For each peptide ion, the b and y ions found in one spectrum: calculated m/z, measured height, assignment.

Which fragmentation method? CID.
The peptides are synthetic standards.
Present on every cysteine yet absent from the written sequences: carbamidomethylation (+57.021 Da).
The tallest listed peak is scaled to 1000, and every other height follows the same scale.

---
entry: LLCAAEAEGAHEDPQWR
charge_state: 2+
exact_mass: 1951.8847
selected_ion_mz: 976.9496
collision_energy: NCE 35
x: [361.198, 489.257, 529.280, 586.310, 658.323, 684.298, 701.337, 729.360, 748.332, 783.850, 830.379, 858.403, 863.866, 915.424, 920.408, 967.438, 986.461, 1038.475, 1095.497, 1123.520, 1224.539, 1252.563, 1295.576, 1367.590, 1424.619, 1495.656, 1566.693, 1778.780]
ab: [20, 10, 10, 1000, 20, 20, 100, 20, 20, 30, 100, 30, 110, 30, 20, 190, 20, 60, 230, 80, 120, 120, 130, 630, 50, 30, 10, 20]
ion: ["y2", "y3", "b5", "y4", "b6", "b13++", "y5", "b7", "y13++", "y14++", "y6", "b8", "y15++", "b9", "y16++", "y7", "b10", "y8", "y9", "b11", "y10", "b12", "y11", "b13", "y12", "y13", "y14", "b16"]

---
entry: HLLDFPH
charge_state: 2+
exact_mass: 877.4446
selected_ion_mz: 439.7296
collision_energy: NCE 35
x: [156.077, 251.150, 253.130, 364.234, 400.198, 479.261, 515.225, 626.330, 628.309, 723.382, 741.393]
ab: [320, 850, 230, 60, 320, 510, 150, 270, 1000, 220, 290]
ion: ["y1", "b2", "y2", "b3", "y3", "b4", "y4", "b5", "y5", "b6", "y6"]

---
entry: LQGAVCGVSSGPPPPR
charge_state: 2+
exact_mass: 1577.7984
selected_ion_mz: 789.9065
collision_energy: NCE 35
x: [242.150, 272.172, 299.171, 369.224, 370.208, 397.711, 466.277, 469.277, 555.772, 563.330, 620.352, 629.308, 669.335, 686.329, 707.383, 733.364, 794.416, 872.429, 893.484, 950.505, 959.461, 1016.483, 1110.536, 1113.536, 1209.604, 1210.589, 1280.642, 1307.641, 1337.663, 1404.694]
ab: [50, 30, 50, 180, 100, 70, 210, 110, 30, 860, 520, 100, 200, 70, 340, 110, 200, 100, 120, 600, 120, 290, 1000, 90, 330, 230, 50, 20, 380, 10]
ion: ["b2", "y2", "b3", "y3", "b4", "y8++", "y4", "b5", "y11++", "y5", "y6", "b6", "y14++", "b7", "y7", "y15++", "y8", "b9", "y9", "y10", "b10", "b11", "y11", "b12", "y12", "b13", "y13", "b14", "y14", "b15"]

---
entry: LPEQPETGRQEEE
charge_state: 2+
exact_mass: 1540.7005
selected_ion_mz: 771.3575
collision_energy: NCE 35
x: [340.187, 468.245, 534.204, 537.739, 568.788, 601.768, 633.310, 666.289, 690.305, 694.341, 697.831, 714.815, 747.327, 848.374, 977.417, 1008.511, 1074.470, 1136.569, 1202.528, 1265.612, 1331.571]
ab: [40, 140, 10, 100, 10, 20, 90, 20, 30, 50, 240, 550, 90, 120, 40, 30, 1000, 20, 70, 30, 90]
ion: ["b3", "b4", "y4", "y9++", "b10++", "y10++", "b11++", "y11++", "y5", "b6", "b12++", "y12++", "y6", "y7", "y8", "b9", "y9", "b10", "y10", "b11", "y11"]

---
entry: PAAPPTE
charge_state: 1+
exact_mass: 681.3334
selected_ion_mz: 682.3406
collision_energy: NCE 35
x: [337.187, 346.161, 443.214, 514.251, 535.287]
ab: [20, 50, 1000, 140, 40]
ion: ["b4", "y3", "y4", "y5", "b6"]

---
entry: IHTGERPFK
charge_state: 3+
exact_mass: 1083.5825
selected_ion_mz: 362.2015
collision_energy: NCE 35
x: [147.113, 196.121, 251.150, 269.635, 274.171, 294.181, 338.692, 347.685, 352.198, 391.234, 396.212, 409.219, 417.727, 469.746, 486.257, 676.378, 694.363]
ab: [290, 40, 110, 20, 150, 40, 720, 1000, 30, 720, 740, 230, 240, 770, 130, 120, 140]
ion: ["y1", "y3++", "b2", "b5++", "y4++", "y2", "y5++", "b6++", "b3", "y3", "b7++", "b4", "y7++", "b8++", "y8++", "y5", "b6"]